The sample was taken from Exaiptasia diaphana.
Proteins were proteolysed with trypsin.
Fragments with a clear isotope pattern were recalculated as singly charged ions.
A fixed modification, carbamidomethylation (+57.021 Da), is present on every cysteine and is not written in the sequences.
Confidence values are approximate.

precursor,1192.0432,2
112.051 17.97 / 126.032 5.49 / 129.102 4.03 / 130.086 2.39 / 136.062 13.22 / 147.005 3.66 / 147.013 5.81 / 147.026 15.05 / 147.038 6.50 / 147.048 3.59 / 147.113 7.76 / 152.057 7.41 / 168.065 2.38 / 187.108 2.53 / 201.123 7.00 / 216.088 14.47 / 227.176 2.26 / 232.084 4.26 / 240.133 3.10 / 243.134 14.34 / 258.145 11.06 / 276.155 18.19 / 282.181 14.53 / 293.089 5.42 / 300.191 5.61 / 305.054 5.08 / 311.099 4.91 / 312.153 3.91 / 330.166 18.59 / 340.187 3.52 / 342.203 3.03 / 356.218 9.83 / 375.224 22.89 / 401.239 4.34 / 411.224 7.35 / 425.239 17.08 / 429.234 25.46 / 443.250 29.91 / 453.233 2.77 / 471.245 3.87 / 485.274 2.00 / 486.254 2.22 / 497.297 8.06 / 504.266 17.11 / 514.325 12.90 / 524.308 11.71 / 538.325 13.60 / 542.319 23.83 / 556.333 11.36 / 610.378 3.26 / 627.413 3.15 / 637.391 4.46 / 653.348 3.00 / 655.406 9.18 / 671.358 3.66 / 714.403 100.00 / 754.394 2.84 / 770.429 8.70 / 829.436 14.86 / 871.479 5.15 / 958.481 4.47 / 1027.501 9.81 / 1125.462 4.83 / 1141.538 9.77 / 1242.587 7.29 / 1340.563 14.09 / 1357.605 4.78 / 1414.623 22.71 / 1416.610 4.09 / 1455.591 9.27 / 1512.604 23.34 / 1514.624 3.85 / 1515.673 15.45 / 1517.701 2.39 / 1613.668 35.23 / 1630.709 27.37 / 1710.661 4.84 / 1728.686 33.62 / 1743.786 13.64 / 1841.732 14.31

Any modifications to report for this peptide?
Yes, list phosphorylation on S13.

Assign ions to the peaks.
ion	m/z
y(1)	147.113
y(2)	276.155
y(3)	375.224
y(4)	504.266
y(6)	714.403
y(7)	829.436
y(8)	958.481
y(9)	1125.462
y(11)	1340.563
y(12)	1455.591
y(13)	1512.604
y(14)	1613.668
y(15)	1728.686
b(2)	187.108
b(3)	300.191
b(4)	429.234
b(5)	542.319
b(6)	655.406
b(7)	770.429
b(8)	871.479
y(1)-H2O	129.102
y(1)-NH3	130.086
y(2)-H2O	258.145
y(4)-H2O	486.254
y(9)-H3PO4	1027.501
y(10)-H3PO4	1141.538
y(11)-H3PO4	1242.587
y(12)-H3PO4	1357.605
y(13)-H3PO4	1414.623
y(14)-H3PO4	1515.673
y(15)-H3PO4	1630.709
y(15)-H2O	1710.661
y(16)-H3PO4	1743.786
b(3)-H2O	282.181
b(4)-H2O	411.224
b(5)-H2O	524.308
b(6)-H2O	637.391
a(4)	401.239
a(5)	514.325
a(6)	627.413
internal SL	201.123
internal LL	227.176
internal LE	243.134
internal SLE-H2O	312.153
internal SLE	330.166
internal PLE	340.187
internal LLD	342.203
internal LEL	356.218
internal SLEL	443.250
internal ELLD	471.245

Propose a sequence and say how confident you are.
  VSLELLDTGDTNS[Phospho]EDPLEVEK	0.99

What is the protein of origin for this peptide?
Paired amphipathic helix protein Sin3b (A0A913X7D4), residues 1005 to 1025.

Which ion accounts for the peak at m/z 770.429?
What appears at m/z 770.429 is b(7), namely the first 7 residues (VSLELLD), charge 1+.

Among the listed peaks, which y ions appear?
y1, y2, y3, y4, y6, y7, y8, y9, y11, y12, y13, y14 and y15.